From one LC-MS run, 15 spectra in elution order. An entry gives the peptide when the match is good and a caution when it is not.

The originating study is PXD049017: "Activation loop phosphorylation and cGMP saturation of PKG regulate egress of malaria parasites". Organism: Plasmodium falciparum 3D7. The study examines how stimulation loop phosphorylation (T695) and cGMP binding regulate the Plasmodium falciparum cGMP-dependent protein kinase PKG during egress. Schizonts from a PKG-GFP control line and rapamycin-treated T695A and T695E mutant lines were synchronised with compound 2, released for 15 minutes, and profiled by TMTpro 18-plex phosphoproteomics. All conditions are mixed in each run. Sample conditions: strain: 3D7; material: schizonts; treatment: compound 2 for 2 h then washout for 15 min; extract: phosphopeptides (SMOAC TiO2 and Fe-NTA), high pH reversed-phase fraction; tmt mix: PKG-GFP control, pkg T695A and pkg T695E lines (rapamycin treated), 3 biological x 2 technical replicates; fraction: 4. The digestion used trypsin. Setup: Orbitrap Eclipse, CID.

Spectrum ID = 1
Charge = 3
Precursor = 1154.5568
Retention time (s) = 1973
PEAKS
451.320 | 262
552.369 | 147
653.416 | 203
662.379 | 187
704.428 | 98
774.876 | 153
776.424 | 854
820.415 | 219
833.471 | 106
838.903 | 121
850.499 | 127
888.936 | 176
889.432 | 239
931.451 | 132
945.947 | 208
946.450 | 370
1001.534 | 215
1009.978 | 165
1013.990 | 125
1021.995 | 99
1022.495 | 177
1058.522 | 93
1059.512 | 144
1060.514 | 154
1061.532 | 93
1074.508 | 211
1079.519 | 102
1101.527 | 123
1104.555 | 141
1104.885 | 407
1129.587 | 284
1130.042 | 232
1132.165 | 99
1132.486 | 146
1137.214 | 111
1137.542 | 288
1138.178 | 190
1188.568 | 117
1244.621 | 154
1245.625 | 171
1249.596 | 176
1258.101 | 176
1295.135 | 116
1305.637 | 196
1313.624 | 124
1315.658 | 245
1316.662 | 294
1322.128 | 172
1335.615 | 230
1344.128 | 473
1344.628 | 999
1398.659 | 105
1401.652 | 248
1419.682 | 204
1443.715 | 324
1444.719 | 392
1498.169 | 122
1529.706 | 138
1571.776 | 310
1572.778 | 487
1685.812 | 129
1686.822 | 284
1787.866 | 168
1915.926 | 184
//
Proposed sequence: not identified

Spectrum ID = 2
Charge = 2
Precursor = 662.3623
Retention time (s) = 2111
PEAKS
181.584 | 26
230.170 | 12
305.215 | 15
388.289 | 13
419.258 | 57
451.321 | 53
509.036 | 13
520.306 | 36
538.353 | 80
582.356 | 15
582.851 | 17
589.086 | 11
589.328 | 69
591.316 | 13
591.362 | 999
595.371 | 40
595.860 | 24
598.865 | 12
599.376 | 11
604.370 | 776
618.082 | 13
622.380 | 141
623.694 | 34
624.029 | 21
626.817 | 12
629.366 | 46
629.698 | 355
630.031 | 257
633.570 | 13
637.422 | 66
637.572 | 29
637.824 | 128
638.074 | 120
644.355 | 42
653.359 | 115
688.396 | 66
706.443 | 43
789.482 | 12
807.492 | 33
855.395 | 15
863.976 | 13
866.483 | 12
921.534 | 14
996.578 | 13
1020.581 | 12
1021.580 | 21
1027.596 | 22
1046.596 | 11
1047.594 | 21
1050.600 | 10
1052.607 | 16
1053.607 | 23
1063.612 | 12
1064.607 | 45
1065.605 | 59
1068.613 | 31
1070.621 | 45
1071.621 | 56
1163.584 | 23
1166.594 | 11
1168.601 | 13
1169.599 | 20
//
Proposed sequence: unknown

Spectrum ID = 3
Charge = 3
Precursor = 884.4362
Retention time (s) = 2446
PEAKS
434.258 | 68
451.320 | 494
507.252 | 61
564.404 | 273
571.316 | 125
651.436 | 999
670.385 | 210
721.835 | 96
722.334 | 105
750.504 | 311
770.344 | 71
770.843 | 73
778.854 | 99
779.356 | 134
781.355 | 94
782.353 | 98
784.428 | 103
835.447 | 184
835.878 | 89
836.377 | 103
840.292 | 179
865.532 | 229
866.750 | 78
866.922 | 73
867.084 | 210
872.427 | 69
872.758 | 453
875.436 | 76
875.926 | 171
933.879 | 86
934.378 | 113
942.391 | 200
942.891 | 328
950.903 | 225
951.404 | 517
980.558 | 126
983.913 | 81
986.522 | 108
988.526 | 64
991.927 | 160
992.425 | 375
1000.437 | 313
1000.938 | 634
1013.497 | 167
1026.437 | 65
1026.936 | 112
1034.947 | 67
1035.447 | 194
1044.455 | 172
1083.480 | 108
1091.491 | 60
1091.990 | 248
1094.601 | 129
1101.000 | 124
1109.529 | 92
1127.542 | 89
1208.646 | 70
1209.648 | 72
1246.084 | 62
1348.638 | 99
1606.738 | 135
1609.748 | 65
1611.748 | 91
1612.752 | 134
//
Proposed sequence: unassigned
A peptide near this m/z would explain some peaks: (tmtpro)-EHVNNDNSNNNNDDVSLK(tmtpro), charge 3, m/z 884.10; its peaks: 451.320 is y1, 564.404 is y2, 571.316 is b2, 651.436 is y3, 670.385 is b3, 750.504 is y4, 784.428 is b4, 865.532 is y5, 980.558 is y6, 1013.497 is b6, 1094.601 is y7, 1127.542 is b7, 1208.646 is y8

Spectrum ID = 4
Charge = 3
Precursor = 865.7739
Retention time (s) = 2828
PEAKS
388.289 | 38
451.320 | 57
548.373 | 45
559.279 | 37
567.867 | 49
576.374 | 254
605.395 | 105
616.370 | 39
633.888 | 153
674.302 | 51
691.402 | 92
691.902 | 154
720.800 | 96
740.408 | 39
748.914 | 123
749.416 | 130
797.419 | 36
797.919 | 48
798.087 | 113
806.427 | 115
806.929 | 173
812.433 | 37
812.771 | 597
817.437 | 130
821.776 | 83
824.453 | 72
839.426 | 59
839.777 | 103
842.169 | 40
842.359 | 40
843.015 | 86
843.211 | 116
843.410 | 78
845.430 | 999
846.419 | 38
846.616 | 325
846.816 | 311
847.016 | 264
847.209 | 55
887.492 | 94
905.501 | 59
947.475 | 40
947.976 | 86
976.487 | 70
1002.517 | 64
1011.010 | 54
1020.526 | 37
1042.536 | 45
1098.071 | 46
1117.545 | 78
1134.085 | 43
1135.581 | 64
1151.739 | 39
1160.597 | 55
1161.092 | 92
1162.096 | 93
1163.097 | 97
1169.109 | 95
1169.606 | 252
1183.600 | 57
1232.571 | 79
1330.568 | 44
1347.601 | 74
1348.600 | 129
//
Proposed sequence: none found

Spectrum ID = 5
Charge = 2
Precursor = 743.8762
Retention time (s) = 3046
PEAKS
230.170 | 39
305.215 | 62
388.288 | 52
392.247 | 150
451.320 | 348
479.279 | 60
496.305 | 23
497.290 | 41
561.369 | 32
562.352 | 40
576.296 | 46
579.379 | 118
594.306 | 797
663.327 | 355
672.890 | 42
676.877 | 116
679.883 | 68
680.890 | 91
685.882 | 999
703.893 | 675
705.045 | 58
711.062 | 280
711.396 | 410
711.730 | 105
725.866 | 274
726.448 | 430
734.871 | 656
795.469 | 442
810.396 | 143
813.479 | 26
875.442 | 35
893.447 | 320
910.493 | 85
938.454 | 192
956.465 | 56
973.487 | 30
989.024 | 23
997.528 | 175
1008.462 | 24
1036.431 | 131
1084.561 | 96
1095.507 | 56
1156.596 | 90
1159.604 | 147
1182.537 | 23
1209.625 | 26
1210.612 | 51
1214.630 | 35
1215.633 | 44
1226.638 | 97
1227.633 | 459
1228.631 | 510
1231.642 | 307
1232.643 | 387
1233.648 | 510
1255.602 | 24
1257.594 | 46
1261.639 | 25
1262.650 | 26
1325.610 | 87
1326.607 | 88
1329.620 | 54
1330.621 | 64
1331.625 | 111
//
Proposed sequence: unknown

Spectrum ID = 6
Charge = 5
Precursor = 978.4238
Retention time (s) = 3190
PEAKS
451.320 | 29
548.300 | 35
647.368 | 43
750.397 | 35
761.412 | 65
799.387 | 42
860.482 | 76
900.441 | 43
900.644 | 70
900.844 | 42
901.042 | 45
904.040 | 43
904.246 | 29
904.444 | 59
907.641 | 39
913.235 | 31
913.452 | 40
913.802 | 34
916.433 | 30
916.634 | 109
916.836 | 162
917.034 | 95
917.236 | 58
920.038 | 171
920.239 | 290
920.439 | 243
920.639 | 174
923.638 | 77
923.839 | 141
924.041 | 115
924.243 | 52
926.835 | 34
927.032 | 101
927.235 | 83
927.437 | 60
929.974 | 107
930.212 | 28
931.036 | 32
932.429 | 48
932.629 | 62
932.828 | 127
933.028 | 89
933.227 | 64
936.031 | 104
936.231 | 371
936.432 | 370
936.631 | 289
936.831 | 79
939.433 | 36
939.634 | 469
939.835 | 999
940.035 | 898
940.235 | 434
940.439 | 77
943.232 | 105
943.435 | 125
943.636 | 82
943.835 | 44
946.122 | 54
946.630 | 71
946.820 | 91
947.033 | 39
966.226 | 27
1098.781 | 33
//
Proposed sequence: no confident match

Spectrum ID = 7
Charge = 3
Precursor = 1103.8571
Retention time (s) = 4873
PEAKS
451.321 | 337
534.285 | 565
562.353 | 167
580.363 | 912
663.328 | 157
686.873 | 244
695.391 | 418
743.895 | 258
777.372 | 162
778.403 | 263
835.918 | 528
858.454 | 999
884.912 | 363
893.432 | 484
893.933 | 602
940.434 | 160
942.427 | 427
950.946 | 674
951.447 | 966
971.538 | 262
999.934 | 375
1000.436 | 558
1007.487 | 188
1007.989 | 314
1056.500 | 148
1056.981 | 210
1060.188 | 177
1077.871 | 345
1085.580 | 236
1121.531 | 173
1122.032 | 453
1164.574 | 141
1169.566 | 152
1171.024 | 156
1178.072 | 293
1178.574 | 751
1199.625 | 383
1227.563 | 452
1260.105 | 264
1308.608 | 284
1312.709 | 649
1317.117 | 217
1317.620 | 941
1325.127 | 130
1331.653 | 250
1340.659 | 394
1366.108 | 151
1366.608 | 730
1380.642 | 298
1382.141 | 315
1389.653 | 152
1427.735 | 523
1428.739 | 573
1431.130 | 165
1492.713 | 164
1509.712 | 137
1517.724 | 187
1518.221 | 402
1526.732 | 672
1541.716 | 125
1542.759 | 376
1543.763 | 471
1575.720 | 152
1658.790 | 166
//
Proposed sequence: (tmtpro)-NQM(ox)M(ox)NNNSFVLNNLNTSTFGS(ph)NK(tmtpro)
Match probability: 30%
Competing matches: (tmtpro)-NMSLDNIEREDQSVC(cam)ENDNYQK(tmtpro) [5%]
Peak assignments under the best match: 451.321 is y1, 971.538 is y15-H3PO4++, 1169.566 is y18-NH3++, 1178.072 is y18++, 1178.574 is y18++ iso1, 1308.608 is y20++, 1382.141 is y21++

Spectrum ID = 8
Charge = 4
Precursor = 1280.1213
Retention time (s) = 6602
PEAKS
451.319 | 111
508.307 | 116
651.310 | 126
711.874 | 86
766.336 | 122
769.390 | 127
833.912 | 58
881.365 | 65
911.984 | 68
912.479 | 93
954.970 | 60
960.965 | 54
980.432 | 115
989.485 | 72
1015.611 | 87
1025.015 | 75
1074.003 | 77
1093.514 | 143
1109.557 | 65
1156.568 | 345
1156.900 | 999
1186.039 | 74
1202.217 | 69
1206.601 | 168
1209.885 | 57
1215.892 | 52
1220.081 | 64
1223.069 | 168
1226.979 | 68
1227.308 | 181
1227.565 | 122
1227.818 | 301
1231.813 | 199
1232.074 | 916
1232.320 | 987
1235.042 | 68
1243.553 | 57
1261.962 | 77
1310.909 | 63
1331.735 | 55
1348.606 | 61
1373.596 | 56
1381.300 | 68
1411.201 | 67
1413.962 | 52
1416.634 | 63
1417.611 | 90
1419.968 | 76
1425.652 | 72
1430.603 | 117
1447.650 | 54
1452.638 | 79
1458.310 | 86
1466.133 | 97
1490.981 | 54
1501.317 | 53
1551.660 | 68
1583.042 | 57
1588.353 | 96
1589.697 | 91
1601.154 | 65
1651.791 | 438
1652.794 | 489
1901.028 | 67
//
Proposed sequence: unknown

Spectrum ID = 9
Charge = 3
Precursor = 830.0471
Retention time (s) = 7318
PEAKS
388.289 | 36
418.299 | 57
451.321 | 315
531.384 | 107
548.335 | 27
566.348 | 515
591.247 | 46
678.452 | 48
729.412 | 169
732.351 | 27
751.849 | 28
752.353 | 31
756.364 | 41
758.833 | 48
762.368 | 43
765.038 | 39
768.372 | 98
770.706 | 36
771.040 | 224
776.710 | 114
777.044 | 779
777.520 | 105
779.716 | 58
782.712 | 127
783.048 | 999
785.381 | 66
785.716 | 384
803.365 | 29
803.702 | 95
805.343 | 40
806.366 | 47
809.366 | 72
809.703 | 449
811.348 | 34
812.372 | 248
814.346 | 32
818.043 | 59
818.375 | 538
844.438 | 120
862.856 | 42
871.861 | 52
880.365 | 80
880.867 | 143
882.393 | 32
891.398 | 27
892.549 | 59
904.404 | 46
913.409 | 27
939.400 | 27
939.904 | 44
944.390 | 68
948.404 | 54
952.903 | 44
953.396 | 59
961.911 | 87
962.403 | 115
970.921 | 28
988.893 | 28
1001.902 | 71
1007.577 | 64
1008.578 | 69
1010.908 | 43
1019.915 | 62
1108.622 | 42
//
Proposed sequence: unidentified

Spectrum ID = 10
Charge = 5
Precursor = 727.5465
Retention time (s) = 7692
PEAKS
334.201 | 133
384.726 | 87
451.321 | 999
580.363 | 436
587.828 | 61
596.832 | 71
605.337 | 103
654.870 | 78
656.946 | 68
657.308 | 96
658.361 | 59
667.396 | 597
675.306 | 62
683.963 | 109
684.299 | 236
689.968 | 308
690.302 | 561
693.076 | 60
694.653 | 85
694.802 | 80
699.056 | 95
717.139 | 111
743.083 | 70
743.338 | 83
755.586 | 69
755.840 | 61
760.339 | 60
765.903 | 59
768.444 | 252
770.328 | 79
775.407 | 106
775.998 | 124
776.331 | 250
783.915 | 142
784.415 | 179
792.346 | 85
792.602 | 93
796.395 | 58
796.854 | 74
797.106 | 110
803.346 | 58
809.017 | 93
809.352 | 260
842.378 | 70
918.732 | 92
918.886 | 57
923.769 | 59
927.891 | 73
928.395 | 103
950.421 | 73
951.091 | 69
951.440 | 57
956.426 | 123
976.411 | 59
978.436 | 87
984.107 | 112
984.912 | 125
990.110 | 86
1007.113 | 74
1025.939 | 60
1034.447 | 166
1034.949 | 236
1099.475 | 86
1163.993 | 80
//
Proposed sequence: unassigned

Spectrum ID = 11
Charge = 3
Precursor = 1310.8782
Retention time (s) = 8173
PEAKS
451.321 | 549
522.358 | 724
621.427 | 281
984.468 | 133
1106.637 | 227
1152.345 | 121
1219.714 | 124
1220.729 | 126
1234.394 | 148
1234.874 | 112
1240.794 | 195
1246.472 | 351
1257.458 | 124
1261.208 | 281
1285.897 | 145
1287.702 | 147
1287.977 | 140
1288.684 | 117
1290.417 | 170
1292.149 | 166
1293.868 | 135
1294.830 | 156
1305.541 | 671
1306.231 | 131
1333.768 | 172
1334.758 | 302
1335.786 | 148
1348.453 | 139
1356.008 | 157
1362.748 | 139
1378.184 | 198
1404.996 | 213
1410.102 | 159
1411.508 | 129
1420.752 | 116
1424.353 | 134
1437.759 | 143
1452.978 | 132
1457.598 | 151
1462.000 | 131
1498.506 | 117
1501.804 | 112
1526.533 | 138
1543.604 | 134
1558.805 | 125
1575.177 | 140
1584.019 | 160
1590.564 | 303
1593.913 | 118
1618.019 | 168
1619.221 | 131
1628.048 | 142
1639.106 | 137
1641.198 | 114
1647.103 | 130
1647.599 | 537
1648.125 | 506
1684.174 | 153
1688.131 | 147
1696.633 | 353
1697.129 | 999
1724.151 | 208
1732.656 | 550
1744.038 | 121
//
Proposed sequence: not identified

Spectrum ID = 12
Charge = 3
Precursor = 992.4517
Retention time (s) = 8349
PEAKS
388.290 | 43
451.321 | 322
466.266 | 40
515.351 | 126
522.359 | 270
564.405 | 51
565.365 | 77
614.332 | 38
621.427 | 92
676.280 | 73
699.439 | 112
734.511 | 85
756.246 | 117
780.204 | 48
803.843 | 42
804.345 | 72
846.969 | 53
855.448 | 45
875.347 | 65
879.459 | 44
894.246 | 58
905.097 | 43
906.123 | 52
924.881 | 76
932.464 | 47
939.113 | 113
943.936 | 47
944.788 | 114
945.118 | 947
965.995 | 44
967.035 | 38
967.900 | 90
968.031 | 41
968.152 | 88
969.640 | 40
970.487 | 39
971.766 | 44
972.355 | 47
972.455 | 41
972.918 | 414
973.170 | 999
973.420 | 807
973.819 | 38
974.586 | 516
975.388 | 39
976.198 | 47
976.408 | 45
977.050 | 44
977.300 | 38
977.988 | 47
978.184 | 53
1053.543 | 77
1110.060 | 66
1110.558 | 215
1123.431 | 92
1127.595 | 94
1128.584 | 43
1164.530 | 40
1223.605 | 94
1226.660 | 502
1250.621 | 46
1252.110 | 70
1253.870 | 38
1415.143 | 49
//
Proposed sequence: no reliable match

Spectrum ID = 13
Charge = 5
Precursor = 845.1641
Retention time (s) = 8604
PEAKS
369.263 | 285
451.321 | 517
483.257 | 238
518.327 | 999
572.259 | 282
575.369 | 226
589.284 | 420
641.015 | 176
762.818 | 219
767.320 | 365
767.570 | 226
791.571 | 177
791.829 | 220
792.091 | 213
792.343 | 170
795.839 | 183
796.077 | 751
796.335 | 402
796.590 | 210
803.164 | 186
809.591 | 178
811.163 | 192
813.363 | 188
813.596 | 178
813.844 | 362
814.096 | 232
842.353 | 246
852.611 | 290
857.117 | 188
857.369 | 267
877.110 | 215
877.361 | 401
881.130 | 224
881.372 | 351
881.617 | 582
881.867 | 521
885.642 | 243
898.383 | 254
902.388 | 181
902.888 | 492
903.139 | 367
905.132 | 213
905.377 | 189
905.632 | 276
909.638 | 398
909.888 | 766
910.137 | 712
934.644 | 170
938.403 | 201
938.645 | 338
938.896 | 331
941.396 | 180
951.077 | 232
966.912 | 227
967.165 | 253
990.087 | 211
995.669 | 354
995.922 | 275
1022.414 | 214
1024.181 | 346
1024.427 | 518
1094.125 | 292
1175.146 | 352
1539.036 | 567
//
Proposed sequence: unidentified

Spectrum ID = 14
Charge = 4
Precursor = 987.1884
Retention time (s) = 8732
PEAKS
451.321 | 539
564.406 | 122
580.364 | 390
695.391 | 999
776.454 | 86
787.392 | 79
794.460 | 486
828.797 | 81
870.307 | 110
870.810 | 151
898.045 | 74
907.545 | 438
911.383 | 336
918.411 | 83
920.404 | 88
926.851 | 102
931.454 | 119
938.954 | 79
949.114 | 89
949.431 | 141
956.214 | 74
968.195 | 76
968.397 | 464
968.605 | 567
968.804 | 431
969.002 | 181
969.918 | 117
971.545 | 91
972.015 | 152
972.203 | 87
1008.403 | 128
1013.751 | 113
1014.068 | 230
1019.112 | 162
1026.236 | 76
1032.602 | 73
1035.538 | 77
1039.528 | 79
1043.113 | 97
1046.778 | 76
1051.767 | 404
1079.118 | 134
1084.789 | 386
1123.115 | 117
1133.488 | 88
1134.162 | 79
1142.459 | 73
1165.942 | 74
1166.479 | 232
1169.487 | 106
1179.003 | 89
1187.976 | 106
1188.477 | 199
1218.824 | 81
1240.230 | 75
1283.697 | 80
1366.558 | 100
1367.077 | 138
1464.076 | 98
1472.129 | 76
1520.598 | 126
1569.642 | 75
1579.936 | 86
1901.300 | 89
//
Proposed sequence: no confident match

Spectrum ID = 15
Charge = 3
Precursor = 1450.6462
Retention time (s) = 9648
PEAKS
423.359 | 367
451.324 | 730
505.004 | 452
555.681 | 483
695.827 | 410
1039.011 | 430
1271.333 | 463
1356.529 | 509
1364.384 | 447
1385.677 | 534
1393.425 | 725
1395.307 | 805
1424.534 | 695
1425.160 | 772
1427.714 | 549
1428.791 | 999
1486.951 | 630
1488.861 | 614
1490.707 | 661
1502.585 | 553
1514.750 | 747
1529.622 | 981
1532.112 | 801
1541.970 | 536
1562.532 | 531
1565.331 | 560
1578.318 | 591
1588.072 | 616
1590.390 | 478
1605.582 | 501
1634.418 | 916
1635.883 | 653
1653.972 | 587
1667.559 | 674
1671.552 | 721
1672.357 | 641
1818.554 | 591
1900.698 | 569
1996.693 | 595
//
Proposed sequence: not identified